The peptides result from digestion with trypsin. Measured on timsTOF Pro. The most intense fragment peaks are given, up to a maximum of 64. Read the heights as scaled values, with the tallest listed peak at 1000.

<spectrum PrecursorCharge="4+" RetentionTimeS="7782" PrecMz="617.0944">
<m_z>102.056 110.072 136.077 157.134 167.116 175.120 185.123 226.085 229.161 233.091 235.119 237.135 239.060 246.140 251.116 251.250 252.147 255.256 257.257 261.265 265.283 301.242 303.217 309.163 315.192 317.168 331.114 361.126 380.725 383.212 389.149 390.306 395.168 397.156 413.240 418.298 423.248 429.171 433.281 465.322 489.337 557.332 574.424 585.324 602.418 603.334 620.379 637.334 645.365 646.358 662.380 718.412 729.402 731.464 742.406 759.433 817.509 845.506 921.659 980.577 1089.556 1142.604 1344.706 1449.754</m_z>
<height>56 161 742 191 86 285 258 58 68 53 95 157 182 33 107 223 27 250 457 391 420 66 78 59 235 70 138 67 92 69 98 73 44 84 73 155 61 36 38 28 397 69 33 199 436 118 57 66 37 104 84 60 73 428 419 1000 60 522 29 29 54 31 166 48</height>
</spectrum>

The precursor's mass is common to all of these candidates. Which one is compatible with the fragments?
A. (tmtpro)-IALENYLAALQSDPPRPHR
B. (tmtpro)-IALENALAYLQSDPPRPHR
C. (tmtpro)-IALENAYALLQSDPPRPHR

A. Per candidate, the matched b and y ions number 12 for A, 9 for B and 9 for C.

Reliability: firm, 99%
Marked peaks: 175.120 -> y(1), 662.380 -> y(5), 759.433 -> y(6), 1089.556 -> y(9), 637.334 -> y(11)++, 1344.706 -> y(12), 729.402 -> y(13)++, 418.298 -> b(1), 489.337 -> b(2), 602.418 -> b(3), 731.464 -> b(4), 845.506 -> b(5), 645.365 -> y(5)-NH3, 742.406 -> y(6)-NH3, 390.306 -> a(1), 574.424 -> a(3), 817.509 -> a(5), 235.119 -> internal PH, 585.324 -> internal PPRPH, 102.056 -> imm E, 110.072 -> imm H, 136.077 -> imm Y